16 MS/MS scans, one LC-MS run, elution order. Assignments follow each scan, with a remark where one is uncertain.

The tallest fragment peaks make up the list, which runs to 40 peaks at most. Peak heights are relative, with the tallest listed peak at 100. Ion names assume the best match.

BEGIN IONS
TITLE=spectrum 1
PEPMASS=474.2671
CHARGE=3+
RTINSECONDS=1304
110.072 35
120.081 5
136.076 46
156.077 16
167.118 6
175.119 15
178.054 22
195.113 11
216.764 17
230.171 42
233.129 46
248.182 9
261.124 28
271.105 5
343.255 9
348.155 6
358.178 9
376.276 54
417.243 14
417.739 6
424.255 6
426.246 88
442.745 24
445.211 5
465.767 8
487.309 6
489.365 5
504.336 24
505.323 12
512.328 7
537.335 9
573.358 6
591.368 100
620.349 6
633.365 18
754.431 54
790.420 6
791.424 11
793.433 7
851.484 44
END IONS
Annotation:
immonium H: 110.072
immonium Y: 136.076
y1: 156.077
whole tag: 230.171
y2: 271.105
b1: 343.255
b7++: 633.365
y4: 791.424
b5: 793.433
Candidate sequences:
1. (tmt)-LGETYK(tmt)DH [0.70]

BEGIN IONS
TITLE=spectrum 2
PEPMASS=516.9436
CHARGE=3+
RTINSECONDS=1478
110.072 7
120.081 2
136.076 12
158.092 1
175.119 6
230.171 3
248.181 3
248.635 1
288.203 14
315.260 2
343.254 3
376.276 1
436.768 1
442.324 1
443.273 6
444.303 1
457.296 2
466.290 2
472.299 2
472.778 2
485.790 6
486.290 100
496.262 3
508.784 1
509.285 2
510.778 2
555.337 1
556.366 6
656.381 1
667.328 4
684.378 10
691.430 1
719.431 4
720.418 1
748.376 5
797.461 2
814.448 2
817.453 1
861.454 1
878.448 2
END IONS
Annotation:
immonium H: 110.072
immonium Y: 136.076
y1-NH3: 158.092
y1: 175.119
whole tag: 230.171
y4++: 248.635
a1: 315.260
b1: 343.254
b2: 442.324
y4: 496.262
b3: 556.366
y6: 667.328
a4: 691.430
b4: 719.431
Candidate sequences:
1. (tmt)-LVNYYGNPHSR [0.99]

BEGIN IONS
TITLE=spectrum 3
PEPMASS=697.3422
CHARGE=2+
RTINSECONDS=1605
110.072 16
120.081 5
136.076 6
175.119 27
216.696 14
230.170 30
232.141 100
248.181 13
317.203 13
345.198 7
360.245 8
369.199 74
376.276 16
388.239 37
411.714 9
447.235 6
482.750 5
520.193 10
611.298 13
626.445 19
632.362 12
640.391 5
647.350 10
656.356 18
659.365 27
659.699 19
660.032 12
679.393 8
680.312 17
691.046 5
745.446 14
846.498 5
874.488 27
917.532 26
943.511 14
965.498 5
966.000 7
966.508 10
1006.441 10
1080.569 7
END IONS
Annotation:
immonium H: 110.072
immonium F: 120.081
y1: 175.119
whole tag: 230.170
y2: 232.141
a2: 360.245
y3: 369.199
b2: 388.239
y4: 520.193
b4: 632.362
b5: 745.446
a6: 846.498
b6: 874.488
y8: 1006.441
Candidate sequences:
1. (tmt)-ASPFIEC(triox)HGR [0.90]

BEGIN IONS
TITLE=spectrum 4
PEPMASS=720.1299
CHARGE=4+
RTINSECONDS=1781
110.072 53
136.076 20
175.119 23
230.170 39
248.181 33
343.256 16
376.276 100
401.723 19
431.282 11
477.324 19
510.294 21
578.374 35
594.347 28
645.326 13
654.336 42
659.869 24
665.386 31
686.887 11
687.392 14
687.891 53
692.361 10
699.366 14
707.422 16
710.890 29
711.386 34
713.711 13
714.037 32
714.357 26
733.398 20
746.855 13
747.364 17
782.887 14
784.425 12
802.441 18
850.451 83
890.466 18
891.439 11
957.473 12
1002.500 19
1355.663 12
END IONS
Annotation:
whole tag: 230.170
y1: 376.276
y2: 477.324
b5++: 510.294
y3: 578.374
b8++: 659.869
y4: 707.422
b9++: 733.398
b13-H2O++: 890.466
Candidate sequences:
1. (tmt)-TK(tmt)SEN(deam)GLEFTSSGSANTETTK(tmt) [0.85]

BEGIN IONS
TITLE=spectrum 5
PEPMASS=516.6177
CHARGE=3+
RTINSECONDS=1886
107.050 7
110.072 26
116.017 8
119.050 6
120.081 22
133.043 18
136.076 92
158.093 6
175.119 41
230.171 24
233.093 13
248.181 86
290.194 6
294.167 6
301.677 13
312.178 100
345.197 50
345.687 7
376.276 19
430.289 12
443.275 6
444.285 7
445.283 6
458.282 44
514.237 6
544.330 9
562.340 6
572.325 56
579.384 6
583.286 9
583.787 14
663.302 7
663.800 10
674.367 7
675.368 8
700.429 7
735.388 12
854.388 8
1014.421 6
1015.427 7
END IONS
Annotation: no ion series assigned
Candidate sequences: not identified

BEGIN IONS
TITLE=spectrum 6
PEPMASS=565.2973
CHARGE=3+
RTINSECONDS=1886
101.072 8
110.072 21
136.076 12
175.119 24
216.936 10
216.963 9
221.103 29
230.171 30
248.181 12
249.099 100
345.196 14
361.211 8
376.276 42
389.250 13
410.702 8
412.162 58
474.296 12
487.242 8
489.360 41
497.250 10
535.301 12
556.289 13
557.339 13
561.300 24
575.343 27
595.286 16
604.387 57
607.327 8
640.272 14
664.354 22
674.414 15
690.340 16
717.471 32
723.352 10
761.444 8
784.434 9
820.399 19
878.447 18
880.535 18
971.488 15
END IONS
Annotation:
immonium Q: 101.072
y1: 175.119
whole tag: 230.171
b1: 361.211
y3: 389.250
b2: 474.296
y5: 561.300
b3: 575.343
b4: 674.414
y6: 690.340
b5: 761.444
Candidate sequences:
1. (tmt)-MITVSNQEGDTIR selected as M+1 [0.75]
2. (tmt)-MITVSN(deam)QEGDTIR [0.10]
A deamidated peptide is hard to tell from a heavier isotope of the unmodified one.

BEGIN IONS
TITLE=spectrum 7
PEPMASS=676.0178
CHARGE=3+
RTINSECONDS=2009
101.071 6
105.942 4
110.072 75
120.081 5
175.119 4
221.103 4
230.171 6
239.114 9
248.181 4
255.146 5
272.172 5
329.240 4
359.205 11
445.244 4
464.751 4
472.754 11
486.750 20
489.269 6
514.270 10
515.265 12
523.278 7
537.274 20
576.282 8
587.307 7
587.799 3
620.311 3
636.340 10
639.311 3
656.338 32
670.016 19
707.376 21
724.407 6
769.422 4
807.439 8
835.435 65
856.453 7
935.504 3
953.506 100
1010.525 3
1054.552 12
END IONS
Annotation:
immonium Q: 101.071
immonium H: 110.072
immonium F: 120.081
y1: 175.119
internal-HT-H2O: 221.103
whole tag: 230.171
internal-HT: 239.114
y2-NH3: 255.146
y2: 272.172
b1: 329.240
y3: 359.205
b6++: 486.750
b2: 489.269
b7++: 537.274
y11-H2O++: 587.307
y11-NH3++: 587.799
b9-H2O++: 620.311
b3: 636.340
y6-NH3: 639.311
y6: 656.338
precursor-H2O+++: 670.016
b4: 707.376
y7: 769.422
a5: 807.439
b5: 835.435
y8: 856.453
y9-H2O: 935.504
y9: 953.506
y10: 1054.552
Candidate sequences:
1. (tmt)-VC(cam)FAQHTPSLPAESPR [0.99]

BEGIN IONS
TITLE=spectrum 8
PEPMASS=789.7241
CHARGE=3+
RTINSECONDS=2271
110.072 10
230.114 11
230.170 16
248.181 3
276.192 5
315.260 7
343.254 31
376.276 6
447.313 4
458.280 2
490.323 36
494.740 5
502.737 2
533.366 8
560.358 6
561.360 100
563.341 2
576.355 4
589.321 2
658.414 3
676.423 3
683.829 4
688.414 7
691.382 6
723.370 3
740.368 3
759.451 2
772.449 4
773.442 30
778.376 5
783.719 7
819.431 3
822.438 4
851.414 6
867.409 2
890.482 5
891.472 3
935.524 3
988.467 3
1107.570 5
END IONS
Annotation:
immonium H: 110.072
whole tag: 230.170
y1: 376.276
y2: 447.313
y6++: 502.737
b3: 563.341
y3: 576.355
y4: 691.382
b4: 723.370
precursor-H2O+++: 783.719
b5: 822.438
y5: 851.414
b6: 935.524
b8: 1107.570
Candidate sequences:
1. (tmt)-FSVC(cam)VLGDQQH(ox)C(cam)DEAK(tmt) [0.45]

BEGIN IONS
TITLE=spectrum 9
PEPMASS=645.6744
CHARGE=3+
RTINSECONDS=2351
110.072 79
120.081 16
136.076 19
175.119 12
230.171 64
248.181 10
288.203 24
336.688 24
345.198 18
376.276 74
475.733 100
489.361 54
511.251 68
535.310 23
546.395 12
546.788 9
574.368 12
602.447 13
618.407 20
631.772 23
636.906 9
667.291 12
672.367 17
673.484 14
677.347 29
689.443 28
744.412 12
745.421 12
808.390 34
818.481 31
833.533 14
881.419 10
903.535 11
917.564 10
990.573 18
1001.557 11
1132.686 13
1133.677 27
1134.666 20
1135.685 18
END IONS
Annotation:
immonium H: 110.072
immonium F: 120.081
whole tag: 230.171
y1: 376.276
y2: 489.361
a3: 535.310
y3: 602.447
b9++: 631.772
b10++: 667.291
y4: 673.484
b4: 677.347
b5: 808.390
y6: 903.535
y7: 990.573
Candidate sequences:
1. (tmt)-FDANMHSDDALLK(tmt) [0.75]

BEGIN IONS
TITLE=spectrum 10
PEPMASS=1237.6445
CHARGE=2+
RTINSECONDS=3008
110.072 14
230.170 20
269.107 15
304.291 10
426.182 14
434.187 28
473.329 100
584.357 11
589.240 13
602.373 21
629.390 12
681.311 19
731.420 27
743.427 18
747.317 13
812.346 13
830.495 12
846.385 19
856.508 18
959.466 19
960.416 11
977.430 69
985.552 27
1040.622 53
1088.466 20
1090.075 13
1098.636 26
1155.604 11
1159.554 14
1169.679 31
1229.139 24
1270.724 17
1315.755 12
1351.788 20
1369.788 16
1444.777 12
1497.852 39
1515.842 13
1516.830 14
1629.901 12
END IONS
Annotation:
immonium H: 110.072
whole tag: 230.170
internal-HM: 269.107
y3: 434.187
b4: 629.390
internal-PGQNFH: 681.311
b5: 743.427
b6: 856.508
y8-NH3: 960.416
y8: 977.430
b7: 985.552
y9-NH3: 1088.466
b8: 1098.636
b9: 1169.679
precursor-NH3++: 1229.139
b10: 1270.724
b11-H2O: 1351.788
b11: 1369.788
b12: 1497.852
Candidate sequences:
1. (tmt)-LNATNIELATVQPGQNFHMF [0.99]

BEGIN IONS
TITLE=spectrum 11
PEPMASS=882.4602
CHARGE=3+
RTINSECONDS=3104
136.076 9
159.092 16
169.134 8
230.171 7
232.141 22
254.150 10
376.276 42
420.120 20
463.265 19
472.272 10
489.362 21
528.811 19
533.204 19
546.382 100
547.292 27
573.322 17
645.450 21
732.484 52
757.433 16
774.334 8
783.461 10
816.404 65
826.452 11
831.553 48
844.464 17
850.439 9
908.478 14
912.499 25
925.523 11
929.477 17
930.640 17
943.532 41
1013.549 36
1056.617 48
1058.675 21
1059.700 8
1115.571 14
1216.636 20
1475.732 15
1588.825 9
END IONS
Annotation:
immonium Y: 136.076
immonium W: 159.092
whole tag: 230.171
y2: 232.141
internal-PVG: 254.150
b2: 472.272
b3: 573.322
b5: 783.461
y7: 816.404
b6: 912.499
y8: 929.477
b7: 1013.549
y9: 1115.571
Candidate sequences:
1. (tmt)-QNTPLETPVGYTWIPMLQN(deam)GR [0.90]

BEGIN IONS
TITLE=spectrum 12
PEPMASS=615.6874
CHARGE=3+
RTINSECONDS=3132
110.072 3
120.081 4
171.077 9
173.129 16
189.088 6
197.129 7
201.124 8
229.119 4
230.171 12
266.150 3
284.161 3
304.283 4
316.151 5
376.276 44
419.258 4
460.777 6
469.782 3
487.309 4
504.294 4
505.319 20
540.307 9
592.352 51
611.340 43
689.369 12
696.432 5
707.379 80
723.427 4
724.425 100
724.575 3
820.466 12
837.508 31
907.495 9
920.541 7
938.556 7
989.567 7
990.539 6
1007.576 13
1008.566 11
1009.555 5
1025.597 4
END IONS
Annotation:
immonium F: 120.081
internal-TS-H2O: 171.077
internal-SI-CO: 173.129
internal-TS: 189.088
internal-SI: 201.124
internal-ID: 229.119
whole tag: 230.171
internal-SID: 316.151
y1: 376.276
y2-H2O: 487.309
y2: 505.319
b2: 540.307
y3: 592.352
b3: 611.340
y4-H2O: 689.369
a4: 696.432
y4: 707.379
b4: 724.425
y5: 820.466
b5: 837.508
y6: 907.495
b6-H2O: 920.541
b6: 938.556
y7-H2O: 990.539
b7-H2O: 1007.576
b7: 1025.597
Candidate sequences:
1. (tmt)-FYALLTSIDSEK(tmt) [0.99]

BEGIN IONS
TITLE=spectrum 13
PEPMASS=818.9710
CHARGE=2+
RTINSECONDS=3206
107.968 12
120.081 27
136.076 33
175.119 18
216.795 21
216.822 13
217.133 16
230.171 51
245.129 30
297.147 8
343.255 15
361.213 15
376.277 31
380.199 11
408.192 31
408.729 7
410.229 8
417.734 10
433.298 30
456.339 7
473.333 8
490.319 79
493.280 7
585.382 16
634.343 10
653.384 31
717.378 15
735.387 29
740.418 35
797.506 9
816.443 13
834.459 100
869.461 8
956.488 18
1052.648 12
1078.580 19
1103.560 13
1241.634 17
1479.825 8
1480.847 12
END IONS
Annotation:
immonium F: 120.081
y1: 175.119
whole tag: 230.171
b1: 361.213
y7++: 408.729
y7: 816.443
Candidate sequences:
1. (tmt)-MISLFQIESLAR [0.35]
2. (tmt)-MK(tmt)EGENNK(tmt) [0.15]
The evidence is split between these peptides.

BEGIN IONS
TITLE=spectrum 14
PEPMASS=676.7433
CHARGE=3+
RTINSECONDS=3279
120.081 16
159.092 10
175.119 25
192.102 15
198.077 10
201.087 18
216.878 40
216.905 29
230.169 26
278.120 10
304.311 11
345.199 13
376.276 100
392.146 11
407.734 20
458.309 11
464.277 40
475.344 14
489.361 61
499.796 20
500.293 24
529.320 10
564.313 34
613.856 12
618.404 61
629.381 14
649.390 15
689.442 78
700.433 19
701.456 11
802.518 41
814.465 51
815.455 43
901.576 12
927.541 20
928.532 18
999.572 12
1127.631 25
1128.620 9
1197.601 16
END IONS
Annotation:
internal-AQ(deam): 201.087
whole tag: 230.169
y1: 376.276
y2: 489.361
y3: 618.404
b4: 629.381
y4: 689.442
y11++: 700.433
y5: 802.518
b6: 814.465
b7: 927.541
b9: 1127.631
Candidate sequences:
1. (tmt)-LASQANIAQ(deam)VLAELK(tmt) [0.55]
2. (tmt)-LASQAN(deam)IAQVLAELK(tmt) [0.30]
Localization is not certain.

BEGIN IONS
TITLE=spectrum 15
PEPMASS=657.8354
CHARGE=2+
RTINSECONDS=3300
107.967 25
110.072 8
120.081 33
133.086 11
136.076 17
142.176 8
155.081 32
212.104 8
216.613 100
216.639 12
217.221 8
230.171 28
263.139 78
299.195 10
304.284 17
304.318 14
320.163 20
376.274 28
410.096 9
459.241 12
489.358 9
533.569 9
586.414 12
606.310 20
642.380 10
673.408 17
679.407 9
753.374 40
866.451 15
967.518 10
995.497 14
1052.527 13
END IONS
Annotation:
immonium F: 120.081
whole tag: 230.171
y2: 263.139
y3: 320.163
b2: 459.241
b3: 606.310
b4: 753.374
b5: 866.451
b6: 995.497
b7: 1052.527
Candidate sequences:
1. (tmt)-NDFFLEGPF [0.99]

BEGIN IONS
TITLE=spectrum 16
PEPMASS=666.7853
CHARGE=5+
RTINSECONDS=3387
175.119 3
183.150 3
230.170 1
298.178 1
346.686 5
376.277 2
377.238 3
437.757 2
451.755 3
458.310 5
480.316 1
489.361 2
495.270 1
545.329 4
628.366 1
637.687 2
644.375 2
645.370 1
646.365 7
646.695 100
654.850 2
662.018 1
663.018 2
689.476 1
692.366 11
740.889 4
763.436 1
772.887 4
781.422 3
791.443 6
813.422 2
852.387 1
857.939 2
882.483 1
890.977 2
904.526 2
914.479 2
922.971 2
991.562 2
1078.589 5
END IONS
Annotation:
whole tag: 230.170
y1: 376.277
b2: 480.316
b7++: 495.270
b5: 763.436
Candidate sequences:
1. (tmt)-HIPDAPEEFISELAEHLIK(tmt)PLNK(tmt) selected as M+2 [0.50]
2. (tmt)-HIPDAPEEFISELAEHLIK(tmt)PLN(deam)K(tmt) selected as M+1 [0.05]
A deamidated peptide is hard to tell from a heavier isotope of the unmodified one.

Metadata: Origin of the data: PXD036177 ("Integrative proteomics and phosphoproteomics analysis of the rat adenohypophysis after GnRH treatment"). Biological source: Rattus norvegicus. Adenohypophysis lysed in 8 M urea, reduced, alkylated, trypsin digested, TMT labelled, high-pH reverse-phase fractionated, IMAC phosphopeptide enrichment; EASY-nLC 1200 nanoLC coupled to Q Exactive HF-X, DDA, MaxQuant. The sample: material: adenohypophysis; multiplexed conditions: negative control and GnRH (gonadorelin) treated. The protease used was trypsin. MS2 fragmentation method: HCD.